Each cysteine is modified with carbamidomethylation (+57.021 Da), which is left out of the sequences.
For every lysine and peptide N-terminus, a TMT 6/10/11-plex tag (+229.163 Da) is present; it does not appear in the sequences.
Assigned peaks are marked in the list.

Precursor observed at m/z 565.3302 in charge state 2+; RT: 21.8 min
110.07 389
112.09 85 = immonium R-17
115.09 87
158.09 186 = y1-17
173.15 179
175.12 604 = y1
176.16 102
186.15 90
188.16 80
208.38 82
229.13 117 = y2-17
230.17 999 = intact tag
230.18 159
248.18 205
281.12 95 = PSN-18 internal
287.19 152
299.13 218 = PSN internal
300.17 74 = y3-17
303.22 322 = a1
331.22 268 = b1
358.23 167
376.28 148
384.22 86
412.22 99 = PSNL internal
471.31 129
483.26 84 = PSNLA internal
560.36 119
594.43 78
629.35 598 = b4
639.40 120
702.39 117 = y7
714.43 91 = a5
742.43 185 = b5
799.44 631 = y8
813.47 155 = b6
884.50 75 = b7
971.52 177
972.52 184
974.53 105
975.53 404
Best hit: TPSNLAAAR
Confidence: confident, 99%
Calculated monoisotopic mass: 1128.6454 Da | Explained intensity: 61% | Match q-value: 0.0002 | Protein: Protein polybromo-1 (PBRM1, Q86U86) | Protein positions: 301-309 | Observed mass: 1128.646 Da

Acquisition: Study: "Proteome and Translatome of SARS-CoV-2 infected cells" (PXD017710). Taxon: Homo sapiens. Sample details: run type: fraction series; material: cells; fraction: 4. For digestion, trypsin was used. Acquisition details: instrument Q Exactive HF, fragmentation HCD.